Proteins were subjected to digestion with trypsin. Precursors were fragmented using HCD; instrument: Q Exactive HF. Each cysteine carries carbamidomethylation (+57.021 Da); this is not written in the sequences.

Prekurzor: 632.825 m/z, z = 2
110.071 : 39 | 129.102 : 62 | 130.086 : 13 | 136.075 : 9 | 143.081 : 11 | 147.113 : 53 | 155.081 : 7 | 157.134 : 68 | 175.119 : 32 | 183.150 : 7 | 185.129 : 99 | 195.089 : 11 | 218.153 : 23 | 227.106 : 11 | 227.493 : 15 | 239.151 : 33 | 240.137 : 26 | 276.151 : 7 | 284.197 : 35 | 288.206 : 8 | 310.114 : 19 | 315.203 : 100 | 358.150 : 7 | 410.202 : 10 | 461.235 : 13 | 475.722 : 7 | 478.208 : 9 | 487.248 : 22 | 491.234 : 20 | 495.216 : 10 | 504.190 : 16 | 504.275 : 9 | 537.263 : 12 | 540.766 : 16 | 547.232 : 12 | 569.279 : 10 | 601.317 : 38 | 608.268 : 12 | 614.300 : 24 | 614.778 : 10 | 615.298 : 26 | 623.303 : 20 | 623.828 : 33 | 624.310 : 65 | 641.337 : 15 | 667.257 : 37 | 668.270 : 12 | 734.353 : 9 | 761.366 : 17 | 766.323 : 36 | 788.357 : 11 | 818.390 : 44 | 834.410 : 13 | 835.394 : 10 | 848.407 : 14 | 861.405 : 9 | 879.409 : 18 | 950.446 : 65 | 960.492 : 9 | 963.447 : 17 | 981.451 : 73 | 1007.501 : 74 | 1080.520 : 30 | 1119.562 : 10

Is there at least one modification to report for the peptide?
Negative.

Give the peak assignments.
[(147.113, "y1 +K"), (218.153, "y2 +A"), (315.203, "y3 +P"), (487.248, "y5 +GD"), (624.310, "y6 +H"), (761.366, "y7 +H"), (818.390, "y8 +G"), (981.451, "y9 +Y"), (491.234, "y9^2"), (1080.520, "y10 +V"), (540.766, "y10^2"), (185.129, "b2 +AL"), (284.197, "b3 +V"), (504.275, "b5 +YG"), (641.337, "b6 +H"), (950.446, "b9 +HGD"), (475.722, "b9^2"), (129.102, "y1-18"), (130.086, "y1-17"), (963.447, "y9-18"), (157.134, "a2"), (623.828, "precursor-18^2"), (195.089, "int. GH"), (310.114, "int. HGD"), (358.150, "int. YGH"), (110.071, "imm H"), (136.075, "imm Y")]

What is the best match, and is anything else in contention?
ALVYGHHGDPAK
ID confidence: 99%
Alternatives: n/a

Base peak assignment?
Peak m/z 315.203 -> y3: the last 3 residues (PAK), charge 1+.

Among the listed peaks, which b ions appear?
b2, b3, b5, b6 and b9.

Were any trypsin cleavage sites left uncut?
No, none.